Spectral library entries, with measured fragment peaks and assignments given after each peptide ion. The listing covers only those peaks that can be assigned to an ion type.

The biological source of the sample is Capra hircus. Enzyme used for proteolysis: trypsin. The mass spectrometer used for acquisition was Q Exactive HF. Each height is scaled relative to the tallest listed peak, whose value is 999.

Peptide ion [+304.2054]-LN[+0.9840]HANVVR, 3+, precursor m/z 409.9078
110.071 999 Imm-H
112.087 28 Imm-R-NH3
158.093 40 y1-NH3
171.150 26 VV-CO internal
175.119 193 y1
181.109 23 HA-CO internal
186.088 101 AN internal
186.124 45 NV-CO internal
199.145 18 VV internal
209.103 27 HA internal
214.119 43 NV internal
225.099 32 N[+0.9840]H-CO internal
253.094 31 N[+0.9840]H internal
257.161 69 y2-NH3
274.188 45 y2
285.157 70 ANV internal
323.146 13 HAN internal
326.688 43 b3-H2O++
335.693 101 b3++
348.202 16 y6++
356.232 17 y3-NH3
371.212 23 b4++
373.256 39 y3
405.722 13 y7++
418.293 116 b1
428.236 47 b5++
470.272 31 y4-NH3
487.298 138 y4
533.320 345 b2
541.309 15 y5-NH3
558.337 234 y5
670.382 16 b3
695.393 38 y6
810.423 16 y7
How sure: confident

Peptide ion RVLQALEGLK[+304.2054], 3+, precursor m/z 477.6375
101.071 150 Imm-Q
102.055 288 Imm-E
249.163 134 b4++
341.265 69 a3
369.263 184 b3
451.313 999 y1
469.322 68 a4
480.293 50 b4-NH3
497.319 417 b4
540.361 674 a5
564.401 128 y2
568.358 818 b5
621.419 184 y3
653.445 281 a6
681.445 211 b6
750.454 83 y4
782.489 125 a7
810.480 111 b7
839.511 91 a8
867.511 256 b8
How sure: confident

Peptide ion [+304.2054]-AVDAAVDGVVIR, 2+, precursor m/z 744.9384
112.087 42 Imm-R-NH3
158.093 63 y1-NH3
175.119 411 y1
256.166 73 GVV internal
271.177 129 y2-NH3
272.126 57 VDG internal
288.203 56 y2
348.252 50 a1
357.177 49 VDAA internal
370.247 60 y3-NH3
371.193 66 VDGV internal
376.247 451 b1
447.322 59 a2
475.319 98 b2
526.335 36 y5-NH3
543.363 999 y5
590.344 192 b3
640.372 34 y6-H2O
641.366 69 y6-NH3
658.389 368 y6
661.382 105 b4
732.418 155 b5
757.458 58 y7
828.491 31 y8
831.485 60 b6
899.529 225 y9
946.518 56 b7
1003.539 59 b8
1014.561 91 y10
1113.622 126 y11
How sure: confident

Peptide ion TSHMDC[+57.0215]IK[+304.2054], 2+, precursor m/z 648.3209
110.071 999 Imm-H
133.043 43 Imm-C(cam)
161.093 29 a2
197.105 35 SH-CO internal
207.088 29 SH-H2O internal
225.099 125 SH internal
241.113 40 HM-CO internal
269.107 110 HM internal
276.065 34 DC[+57.0215] internal
298.147 19 a3
308.135 213 b3-H2O
326.146 303 b3
384.136 86 HMD internal
407.105 49 MDC[+57.0215] internal
451.315 238 y1
457.190 27 b4
471.166 41 SHMD internal
544.165 24 HMDC[+57.0215] internal
554.280 44 y6++
564.394 54 y2
572.214 54 b5
704.247 21 a6
724.437 72 y3
732.247 37 b6
839.451 105 y4
970.495 101 y5
How sure: confident